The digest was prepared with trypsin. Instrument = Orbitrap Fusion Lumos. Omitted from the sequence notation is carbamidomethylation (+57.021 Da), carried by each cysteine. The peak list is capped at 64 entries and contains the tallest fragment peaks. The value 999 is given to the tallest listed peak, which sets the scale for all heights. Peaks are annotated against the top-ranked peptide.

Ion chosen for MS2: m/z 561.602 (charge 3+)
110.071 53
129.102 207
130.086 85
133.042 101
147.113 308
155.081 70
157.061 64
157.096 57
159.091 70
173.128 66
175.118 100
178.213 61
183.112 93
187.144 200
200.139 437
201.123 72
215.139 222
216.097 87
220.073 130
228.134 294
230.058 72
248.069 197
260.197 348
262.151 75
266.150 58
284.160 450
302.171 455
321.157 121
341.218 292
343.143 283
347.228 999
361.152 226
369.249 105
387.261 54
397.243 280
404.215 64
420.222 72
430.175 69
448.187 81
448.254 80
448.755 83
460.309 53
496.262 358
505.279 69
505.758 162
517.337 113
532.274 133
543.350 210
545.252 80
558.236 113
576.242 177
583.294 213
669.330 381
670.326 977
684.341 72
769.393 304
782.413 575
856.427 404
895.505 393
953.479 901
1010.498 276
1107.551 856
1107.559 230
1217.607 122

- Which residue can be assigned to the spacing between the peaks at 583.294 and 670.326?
  The spacing comes out at 87.032. That corresponds to serine (S), residue mass 87.032.

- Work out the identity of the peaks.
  {"175.118": "y1 +R", "262.151": "y2 +S", "496.262": "y4 +PH", "583.294": "y5 +S", "670.326": "y6 +S", "769.393": "y7 +V", "856.427": "y8 +S", "953.479": "y9 +P", "1010.498": "y10 +G", "505.758": "y10 2+", "1107.551": "y11 +P", "248.069": "b2 +CS", "361.152": "b3 +L", "448.187": "b4 +S", "576.242": "b5 +Q", "1217.607": "y12-H2O", "230.058": "b2-H2O", "343.143": "b3-H2O", "430.175": "b4-H2O", "558.236": "b5-H2O", "133.042": "a1", "220.073": "a2", "155.081": "int(PG)", "173.128": "int(SL-CO)", "183.112": "int(SL-H2O)", "201.123": "int(SL)", "216.097": "int(SQ)", "266.150": "int(PSV-H2O)", "284.160": "int(PSV)", "110.071": "H immonium"}

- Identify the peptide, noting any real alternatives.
  1. CSLSQPGPSVSSPHSR | almost certain, 99%

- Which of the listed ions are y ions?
  y1, y2, y4, y5, y6, y7, y8, y9, y10 and y11.

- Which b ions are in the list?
  b2, b3, b4 and b5.

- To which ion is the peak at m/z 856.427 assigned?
  m/z 856.427 is y8: the last 8 residues (SVSSPHSR), charge 1+.

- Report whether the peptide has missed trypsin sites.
  Missed sites: 0.